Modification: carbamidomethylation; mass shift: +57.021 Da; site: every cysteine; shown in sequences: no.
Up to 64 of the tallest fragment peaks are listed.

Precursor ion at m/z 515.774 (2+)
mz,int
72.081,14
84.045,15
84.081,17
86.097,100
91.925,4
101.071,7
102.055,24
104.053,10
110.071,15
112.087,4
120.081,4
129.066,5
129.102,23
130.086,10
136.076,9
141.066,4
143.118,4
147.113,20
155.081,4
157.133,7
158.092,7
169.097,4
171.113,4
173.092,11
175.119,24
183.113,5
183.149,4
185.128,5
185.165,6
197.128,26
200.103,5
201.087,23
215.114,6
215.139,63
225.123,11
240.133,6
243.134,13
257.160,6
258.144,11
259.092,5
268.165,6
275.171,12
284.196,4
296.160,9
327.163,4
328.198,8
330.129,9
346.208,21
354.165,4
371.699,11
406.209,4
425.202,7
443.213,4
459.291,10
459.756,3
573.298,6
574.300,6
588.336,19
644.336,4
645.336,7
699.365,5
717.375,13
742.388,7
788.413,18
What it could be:
  ELAEEIAQK (prob. 99%)
Modified residues: none; Elemental formula: C44H75N11O17; Calculated mass: 1029.5342 Da; Protein: Ribose-phosphate pyrophosphokinase (prs, A3DIQ0); Taxon: Acetivibrio thermocellus; Residues whose order the peaks leave open: E1-L2
Matched peaks: 84.045 imm E-H2O; 84.081 imm K-NH3; 86.097 imm L/I; 101.071 imm Q; 102.055 a1; 129.102 y1-H2O; 130.086 y1-NH3; 147.113 y1; 157.133 internal LA-CO; 173.092 internal AE-CO; 185.128 internal LA; 200.103 internal AQ; 201.087 internal AE; 215.139 a2; 225.123 b2-H2O; 243.134 b2; 257.160 y2-H2O; 258.144 y2-NH3; 259.092 internal EE; 275.171 y2; 296.160 b3-H2O; 328.198 y3-H2O; 330.129 internal AEE; 346.208 y3; 425.202 b4-H2O; 443.213 b4; 459.291 y4; 588.336 y5; 699.365 y6-H2O; 717.375 y6; 788.413 y7

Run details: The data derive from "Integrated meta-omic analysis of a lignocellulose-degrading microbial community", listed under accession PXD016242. Recorded for this sample: organism: SEM1b microbial consortium (Ruminiclostridium thermocellum, Coprothermobacter proteolyticus, Methanothermobacter thermautotrophicus and others); material: cells from culture; medium: spruce cellulose medium; time: 13 h. Peptides were generated by digestion with trypsin. Precursors were fragmented using HCD; instrument: Q Exactive.